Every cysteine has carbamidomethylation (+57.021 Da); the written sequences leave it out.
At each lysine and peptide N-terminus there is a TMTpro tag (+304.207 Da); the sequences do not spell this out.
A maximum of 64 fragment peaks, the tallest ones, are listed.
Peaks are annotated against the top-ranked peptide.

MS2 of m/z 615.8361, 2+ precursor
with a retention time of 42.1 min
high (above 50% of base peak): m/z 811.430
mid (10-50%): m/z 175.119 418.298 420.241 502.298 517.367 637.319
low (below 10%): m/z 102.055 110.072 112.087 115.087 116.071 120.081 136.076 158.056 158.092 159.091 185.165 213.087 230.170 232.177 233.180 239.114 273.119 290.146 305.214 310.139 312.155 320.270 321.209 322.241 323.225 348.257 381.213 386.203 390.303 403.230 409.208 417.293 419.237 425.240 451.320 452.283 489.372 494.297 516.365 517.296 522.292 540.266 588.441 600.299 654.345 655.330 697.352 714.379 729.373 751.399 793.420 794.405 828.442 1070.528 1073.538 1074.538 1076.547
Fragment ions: y1 +R = 175.12, y2 +D = 290.15, y3 +L = 403.23, y4 +V = 502.30, y6 +PD = 714.38, y7 +P = 811.43, b1 +D = 420.24, b2 +P = 517.30, b4 +PD = 729.37, b5 +V = 828.44, y1-NH3 = 158.09, y2-NH3 = 273.12, y3-NH3 = 386.20, y5-NH3 = 600.30, y6-NH3 = 697.35, y7-H2O = 793.42, y7-NH3 = 794.41, internal PD = 213.09, internal PPD = 310.14, internal PDV = 312.16, internal PPDV = 409.21, internal PDVL = 425.24, internal PPDVL = 522.29, internal PDVLD = 540.27, internal PPDVLD = 637.32, immonium R-NH3 = 112.09, whole tag = 305.21
Proposed sequence: DPPDVLDR
Estimated confidence: 99%
Mods: only the fixed ones
Elemental formula: C47[13C]7H88N12[15N]2O18
Monoisotopic mass: 1229.6577 Da
Explained intensity: 71%
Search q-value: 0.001
Residues whose order the peaks leave open: P3-D4

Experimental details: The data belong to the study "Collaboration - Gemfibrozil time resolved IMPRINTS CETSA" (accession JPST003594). The sample derives from Homo sapiens. enzyme=trypsin. Instrument: Q Exactive; fragmentation: HCD.